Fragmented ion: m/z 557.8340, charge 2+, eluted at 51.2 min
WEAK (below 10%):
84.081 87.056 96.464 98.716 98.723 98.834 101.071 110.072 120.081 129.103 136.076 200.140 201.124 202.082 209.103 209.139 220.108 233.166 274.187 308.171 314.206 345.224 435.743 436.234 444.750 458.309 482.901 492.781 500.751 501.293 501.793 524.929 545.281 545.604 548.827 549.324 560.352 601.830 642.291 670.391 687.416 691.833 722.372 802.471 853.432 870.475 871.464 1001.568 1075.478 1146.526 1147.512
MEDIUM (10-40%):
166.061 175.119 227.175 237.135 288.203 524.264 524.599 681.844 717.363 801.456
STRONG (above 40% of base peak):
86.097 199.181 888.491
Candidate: IISNQTLAVR [secure, 99%]
Molecular formula: C48H87N15O15
Calculated monoisotopic mass: 1113.6506 Da
Share of listed intensity explained: 62%
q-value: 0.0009
Protein match: Let-767 protein (WBGene00275219, A0A2A6BPF0)
Position in protein: 293-302
Species: Pristionchus pacificus
Explained peaks:
86.097 imm L/I
87.056 imm N
101.071 imm Q
175.119 y1
199.181 a2
201.124 IS internal
202.082 SN internal
227.175 b2
274.187 y2
314.206 b3
345.224 y3
435.743 y8-H2O^2+
436.234 y8-NH3^2+
444.750 y8^2+
458.309 y4
492.781 y9-NH3^2+
501.293 y9^2+
501.793 y9^2+ isotope
548.827 precursor-H2O^2+
549.324 precursor-NH3^2+
670.391 y6-NH3
687.416 y6
801.456 y7
870.475 y8-H2O
871.464 y8-NH3
888.491 y8
1001.568 y9

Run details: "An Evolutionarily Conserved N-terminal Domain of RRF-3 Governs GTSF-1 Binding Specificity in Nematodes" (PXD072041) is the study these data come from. The study's record names Caenorhabditis briggsae and Pristionchus pacificus. The sample: material: whole animals (gravid adults); genotype: wild type; treatment: IgG control (rabbit IgG); time: adult; extract: immunoprecipitation. The digesting enzyme was trypsin. Acquisition: HCD on Q Exactive Plus.